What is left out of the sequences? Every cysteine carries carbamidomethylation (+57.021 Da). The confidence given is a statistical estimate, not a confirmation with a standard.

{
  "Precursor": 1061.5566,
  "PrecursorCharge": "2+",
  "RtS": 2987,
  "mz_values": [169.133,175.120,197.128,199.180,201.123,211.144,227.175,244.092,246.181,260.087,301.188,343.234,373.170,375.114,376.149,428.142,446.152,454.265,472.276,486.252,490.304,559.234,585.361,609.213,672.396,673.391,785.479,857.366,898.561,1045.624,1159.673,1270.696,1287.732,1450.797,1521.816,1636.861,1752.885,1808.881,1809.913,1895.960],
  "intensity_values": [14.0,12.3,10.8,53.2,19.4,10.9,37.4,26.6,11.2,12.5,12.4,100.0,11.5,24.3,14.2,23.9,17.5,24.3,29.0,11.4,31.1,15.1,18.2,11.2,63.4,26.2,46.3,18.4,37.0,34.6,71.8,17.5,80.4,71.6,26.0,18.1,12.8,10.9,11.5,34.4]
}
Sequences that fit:
1. LLSGDDAYQNFLLSLEPVK (0.99)
Modifications: none; Formula: C97H152N22O31; Calculated mass: 2121.0994 Da; Explained intensity: 78%; Protein: Vacuolar protein-sorting-associated protein 37 homolog 1 (LOC107797057, A0AC58U3E2); Location: 88-106; Measured neutral mass: 2121.099 Da; Order not shown by the fragments: S3-D5, V18-K19
Peak assignments: 169.133 (int. PV-CO); 197.128 (int. PV); 199.180 (a(2)); 201.123 (int. LS); 227.175 (b(2)); 246.181 (y(2)); 260.087 (int. SGD); 343.234 (y(3)); 373.170 (int. LSGD); 375.114 (int. SGDD); 454.265 (y(4)-H2O); 472.276 (y(4)); 486.252 (b(5)); 585.361 (y(5)); 672.396 (y(6)); 785.479 (y(7)); 898.561 (y(8)); 1045.624 (y(9)); 1159.673 (y(10)); 1270.696 (y(11)-NH3); 1287.732 (y(11)); 1450.797 (y(12)); 1521.816 (y(13)); 1636.861 (y(14)); 1895.960 (y(17))

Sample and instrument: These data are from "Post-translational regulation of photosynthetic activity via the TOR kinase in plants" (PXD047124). The sample originates from Nicotiana benthamiana. The sample: material: leaf; treatment: biotin labelling; extract: streptavidin enrichment of biotinylated proteins. Digestion protease: trypsin. Spectra from Q Exactive, fragmentation method HCD.